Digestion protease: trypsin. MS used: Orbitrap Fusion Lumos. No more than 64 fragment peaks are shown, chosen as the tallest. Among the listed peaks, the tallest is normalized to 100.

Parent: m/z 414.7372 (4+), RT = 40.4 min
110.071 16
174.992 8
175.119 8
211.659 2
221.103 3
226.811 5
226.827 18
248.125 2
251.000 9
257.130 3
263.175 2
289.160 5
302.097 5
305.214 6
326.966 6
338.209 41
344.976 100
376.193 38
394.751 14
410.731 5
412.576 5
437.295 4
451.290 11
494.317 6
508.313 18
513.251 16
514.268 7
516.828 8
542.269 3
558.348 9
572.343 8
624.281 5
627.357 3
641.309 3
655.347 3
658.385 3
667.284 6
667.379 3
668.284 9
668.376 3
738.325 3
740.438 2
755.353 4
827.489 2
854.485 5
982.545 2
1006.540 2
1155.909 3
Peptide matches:
  [TMTpro]-RVDLLNQHSNR [confident]
PTMs: a TMTpro tag on the N-terminus
Chemical formula: C63[13C]7H119N23[15N]2O21
Error: +0.5 ppm
Matched intensity: 45%
Bonds covered: 8 of 10
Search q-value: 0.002
Termini: one end was not made by the enzyme
Peak annotations: 110.071 H immonium; 175.119 y1; 248.125 y4-H2O++; 257.130 y4++; 289.160 y2; 305.214 intact tag; 338.209 b3++; 376.193 y3; 394.751 b4++; 451.290 b5++; 508.313 b6++; 513.251 y4; 572.343 b7++; 624.281 y5-NH3; 641.309 y5; 658.385 b3-NH3; 738.325 y6-NH3; 755.353 y6